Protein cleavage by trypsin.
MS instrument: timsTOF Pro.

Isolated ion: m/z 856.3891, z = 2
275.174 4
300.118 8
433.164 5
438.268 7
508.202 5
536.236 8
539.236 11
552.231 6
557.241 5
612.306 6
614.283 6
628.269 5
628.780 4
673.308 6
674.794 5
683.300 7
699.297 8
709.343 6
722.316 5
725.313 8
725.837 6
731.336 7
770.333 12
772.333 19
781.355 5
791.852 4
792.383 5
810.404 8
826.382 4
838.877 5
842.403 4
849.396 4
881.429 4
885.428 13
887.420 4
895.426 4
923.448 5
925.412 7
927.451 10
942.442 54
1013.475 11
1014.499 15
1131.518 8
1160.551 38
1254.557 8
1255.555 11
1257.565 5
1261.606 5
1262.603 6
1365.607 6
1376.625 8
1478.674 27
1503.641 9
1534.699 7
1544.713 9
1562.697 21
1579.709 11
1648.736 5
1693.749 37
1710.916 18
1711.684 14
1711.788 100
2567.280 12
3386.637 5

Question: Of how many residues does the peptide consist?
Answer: 15 amino acid residues.

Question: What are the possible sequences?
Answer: YATDTFAGLC(+57.02)HQLTN
Confidence: confident, 99%

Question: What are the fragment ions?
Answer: {"b4-18": 433.16, "int(LC(+57.02)HQ)": 539.24, "b5": 552.23, "y5": 612.31, "b12-17^2+": 674.79, "b12^2+": 683.30, "b6": 699.30, "b13-17^2+": 731.34, "b7": 770.33, "y6": 772.33, "b14-18^2+": 781.36, "y7": 885.43, "y8-17": 925.41, "y8": 942.44, "y9": 1013.48, "y10": 1160.55, "y11": 1261.61, "y11 iso1": 1262.60, "b12": 1365.61, "y12": 1376.63, "b13": 1478.67, "b14-17": 1562.70, "b14": 1579.71}

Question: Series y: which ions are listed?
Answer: y5, y6, y7, y8, y9, y10, y11 and y12.

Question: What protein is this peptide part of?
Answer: COP9 signalosome complex subunit 3 (Cops3, O88543), residues 95 to 109; it is shared, with other genes numbering 1.